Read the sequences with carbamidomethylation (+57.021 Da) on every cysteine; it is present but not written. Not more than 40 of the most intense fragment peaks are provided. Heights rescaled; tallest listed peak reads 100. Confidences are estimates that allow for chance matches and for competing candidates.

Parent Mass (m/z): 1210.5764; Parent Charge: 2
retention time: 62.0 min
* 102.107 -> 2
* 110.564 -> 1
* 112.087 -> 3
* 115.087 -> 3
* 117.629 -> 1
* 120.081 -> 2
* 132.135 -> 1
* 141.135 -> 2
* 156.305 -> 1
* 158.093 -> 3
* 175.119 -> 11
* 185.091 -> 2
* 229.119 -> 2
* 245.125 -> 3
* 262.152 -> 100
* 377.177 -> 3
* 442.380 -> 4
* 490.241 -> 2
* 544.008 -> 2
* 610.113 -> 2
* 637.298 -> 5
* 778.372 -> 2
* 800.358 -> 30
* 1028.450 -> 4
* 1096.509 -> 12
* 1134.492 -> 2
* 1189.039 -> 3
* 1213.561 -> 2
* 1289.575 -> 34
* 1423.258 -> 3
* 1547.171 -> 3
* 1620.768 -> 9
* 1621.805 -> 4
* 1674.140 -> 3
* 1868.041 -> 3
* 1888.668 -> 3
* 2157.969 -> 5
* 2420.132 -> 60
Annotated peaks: 112.09 imm R-NH3, 120.08 imm F, 158.09 y1-NH3+, 175.12 y1+, 229.12 b2+, 245.13 y2-NH3+, 262.15 y2+, 377.18 y3+, 490.24 DAFR internal, 637.30 y5+, 800.36 y6+, 1096.51 y19++, 1289.58 y10+, 1620.77 b15+, 2420.13 p+
ID: IDTTTNSVIADAFRDYPYDSR
ID confidence: fairly confident, 90%
Error: +3.7 ppm

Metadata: Sample details: material: cell pellet. The protein sample was treated with trypsin for digestion. The experiment used Q Exactive as its mass spectrometer.